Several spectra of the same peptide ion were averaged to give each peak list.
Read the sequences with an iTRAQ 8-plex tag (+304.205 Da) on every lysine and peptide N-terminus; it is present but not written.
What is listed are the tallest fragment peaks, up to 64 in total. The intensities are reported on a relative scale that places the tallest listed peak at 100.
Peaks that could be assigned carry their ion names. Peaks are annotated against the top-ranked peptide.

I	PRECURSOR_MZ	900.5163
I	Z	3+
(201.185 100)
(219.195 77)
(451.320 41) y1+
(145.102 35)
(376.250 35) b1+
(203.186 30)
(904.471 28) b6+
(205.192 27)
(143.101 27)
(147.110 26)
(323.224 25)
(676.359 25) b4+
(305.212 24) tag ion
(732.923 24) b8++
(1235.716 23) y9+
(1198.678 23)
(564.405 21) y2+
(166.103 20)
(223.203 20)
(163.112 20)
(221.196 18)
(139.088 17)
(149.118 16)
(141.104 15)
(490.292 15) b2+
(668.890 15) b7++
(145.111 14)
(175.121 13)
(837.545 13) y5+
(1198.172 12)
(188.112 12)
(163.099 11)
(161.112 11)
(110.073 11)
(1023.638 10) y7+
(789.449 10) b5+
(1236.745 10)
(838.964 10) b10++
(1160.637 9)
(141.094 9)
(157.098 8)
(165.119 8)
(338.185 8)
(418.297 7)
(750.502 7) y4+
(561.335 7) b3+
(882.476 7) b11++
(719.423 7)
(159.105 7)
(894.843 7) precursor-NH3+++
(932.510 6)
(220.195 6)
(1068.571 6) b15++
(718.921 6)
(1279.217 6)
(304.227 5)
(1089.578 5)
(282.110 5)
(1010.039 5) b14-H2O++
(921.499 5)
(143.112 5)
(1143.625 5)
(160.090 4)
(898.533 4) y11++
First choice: ANADLDKQPDSVSSVLK [very strong, 99%]
PTMs: only the fixed ones; Formula: C96[13C]21H199N30[15N]3O38; Monoisotopic mass: 2698.5269 Da; Matched intensity: 32%; Bonds covered: 14 of 16; From protein: HTH-type transcriptional regulator KdgR (kdgR, P76268); Residues whose order the peaks leave open: P9-D10, S14-V15

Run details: This sample is of Escherichia coli origin. Fragmentation technique: HCD.